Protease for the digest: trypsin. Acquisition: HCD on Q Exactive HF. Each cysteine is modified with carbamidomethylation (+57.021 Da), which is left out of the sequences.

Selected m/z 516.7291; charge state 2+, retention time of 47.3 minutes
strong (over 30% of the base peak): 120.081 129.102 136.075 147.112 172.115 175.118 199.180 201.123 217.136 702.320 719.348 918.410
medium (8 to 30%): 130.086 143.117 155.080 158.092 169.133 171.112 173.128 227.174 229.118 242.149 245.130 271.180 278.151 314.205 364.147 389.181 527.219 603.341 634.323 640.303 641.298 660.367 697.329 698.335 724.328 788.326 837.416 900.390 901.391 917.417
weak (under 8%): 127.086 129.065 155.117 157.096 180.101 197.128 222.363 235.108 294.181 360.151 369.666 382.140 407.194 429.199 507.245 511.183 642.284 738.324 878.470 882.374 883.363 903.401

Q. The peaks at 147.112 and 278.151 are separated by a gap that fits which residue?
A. Taking the difference yields 131.039, in agreement with methionine (M), residue mass 131.040.

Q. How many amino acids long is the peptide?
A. Its length is 8 residues.

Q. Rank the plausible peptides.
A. MIM[+15.9949]SFEMK, 99%

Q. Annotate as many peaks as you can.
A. 120.081 -> immonium F, 129.102 -> y1-H2O, 130.086 -> y1-NH3, 147.112 -> y1, 217.136 -> a2, 245.130 -> b2, 278.151 -> y2, 364.147 -> SFE internal, 382.140 -> M[+15.9949]SF internal, 389.181 -> y3-H2O, 407.194 -> y3, 511.183 -> M[+15.9949]SFE internal, 641.298 -> y5, 724.328 -> y6-CH4SO, 788.326 -> y6, 837.416 -> y7-CH4SO